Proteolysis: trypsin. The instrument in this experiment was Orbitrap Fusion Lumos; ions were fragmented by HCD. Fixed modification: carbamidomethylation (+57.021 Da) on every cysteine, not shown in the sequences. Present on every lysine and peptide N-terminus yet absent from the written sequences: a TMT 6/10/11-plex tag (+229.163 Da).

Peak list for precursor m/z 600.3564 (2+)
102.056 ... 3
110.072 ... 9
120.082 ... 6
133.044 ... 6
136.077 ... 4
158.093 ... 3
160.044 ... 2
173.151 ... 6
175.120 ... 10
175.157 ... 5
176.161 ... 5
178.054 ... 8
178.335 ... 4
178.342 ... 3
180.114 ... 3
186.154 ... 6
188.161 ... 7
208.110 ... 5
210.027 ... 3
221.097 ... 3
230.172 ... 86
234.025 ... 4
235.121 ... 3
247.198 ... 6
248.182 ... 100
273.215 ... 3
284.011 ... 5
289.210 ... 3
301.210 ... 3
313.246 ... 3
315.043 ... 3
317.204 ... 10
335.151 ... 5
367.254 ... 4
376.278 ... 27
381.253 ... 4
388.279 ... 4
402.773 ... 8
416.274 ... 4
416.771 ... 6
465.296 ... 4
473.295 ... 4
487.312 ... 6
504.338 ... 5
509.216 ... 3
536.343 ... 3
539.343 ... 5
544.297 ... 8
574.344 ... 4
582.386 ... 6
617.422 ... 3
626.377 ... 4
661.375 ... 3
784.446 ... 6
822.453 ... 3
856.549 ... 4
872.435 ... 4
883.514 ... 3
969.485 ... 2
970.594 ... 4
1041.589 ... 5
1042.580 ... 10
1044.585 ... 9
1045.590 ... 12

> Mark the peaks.
imm(Y) (136.077) | whole tag (230.172) | a1 (289.210) | b1 (317.204) | y1 (376.278) | a2 (388.279) | b2 (416.274) | b3 (473.295) | y2 (539.343) | b4 (574.344) | y3 (626.377) | b5 (661.375) | y5 (784.446) | y6 (883.514)

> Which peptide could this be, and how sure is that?
SVGTSYK
Probability correct: 99%